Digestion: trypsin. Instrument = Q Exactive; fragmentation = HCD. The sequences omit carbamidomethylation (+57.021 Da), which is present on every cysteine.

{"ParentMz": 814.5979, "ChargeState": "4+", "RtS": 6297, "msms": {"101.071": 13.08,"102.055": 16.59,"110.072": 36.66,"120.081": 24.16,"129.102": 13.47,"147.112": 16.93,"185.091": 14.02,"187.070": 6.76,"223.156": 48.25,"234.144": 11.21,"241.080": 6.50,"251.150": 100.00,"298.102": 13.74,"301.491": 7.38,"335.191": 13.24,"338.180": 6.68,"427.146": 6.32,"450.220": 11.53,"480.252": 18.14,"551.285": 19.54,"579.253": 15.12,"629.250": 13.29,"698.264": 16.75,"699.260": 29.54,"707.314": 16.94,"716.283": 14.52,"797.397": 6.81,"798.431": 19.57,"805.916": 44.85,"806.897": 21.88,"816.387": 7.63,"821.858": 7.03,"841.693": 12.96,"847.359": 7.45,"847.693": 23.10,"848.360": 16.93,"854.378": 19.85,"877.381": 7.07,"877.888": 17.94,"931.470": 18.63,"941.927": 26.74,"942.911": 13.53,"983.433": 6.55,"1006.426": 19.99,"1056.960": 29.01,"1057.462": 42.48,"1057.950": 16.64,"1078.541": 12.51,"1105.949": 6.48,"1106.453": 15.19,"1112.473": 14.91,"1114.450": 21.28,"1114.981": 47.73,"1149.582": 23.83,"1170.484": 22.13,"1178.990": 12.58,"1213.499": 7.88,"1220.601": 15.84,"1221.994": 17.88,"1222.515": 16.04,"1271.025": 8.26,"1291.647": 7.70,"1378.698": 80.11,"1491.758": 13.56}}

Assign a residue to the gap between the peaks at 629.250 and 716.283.
The residue matching the gap of 87.033 is serine (S), residue mass 87.032.

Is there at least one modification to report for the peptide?
No reportable modification.

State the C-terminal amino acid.
Residue: lysine (K).

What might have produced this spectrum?
QGEEANSPSQDTEELDREAGEEFQEDTSK
Certainty: 99%

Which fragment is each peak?
y1 147.112
y2 234.144
y3 335.191
y4 450.220
y5 579.253
y6 707.314
y7 854.378
y8 983.433
y9 1112.473
y15^2+ 877.381
y16^2+ 941.927
y17^2+ 1006.426
y18^2+ 1056.960
y22^3+ 847.359
b6 629.250
b7 716.283
y1-H2O 129.102
y11-H2O 1222.515
y19-NH3^2+ 1105.949
y21-NH3^2+ 1213.499
b3-NH3 298.102
b4-NH3 427.146
b7-H2O 698.264
b7-NH3 699.260
a1 101.071
immonium E 102.055
immonium F 120.081
y18^2+ 13C 1057.462
y19-NH3^2+ 13C 1106.453

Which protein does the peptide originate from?
Metadherin (MTDH, A0A8V0YA02, Gallus gallus), residues 496 to 524.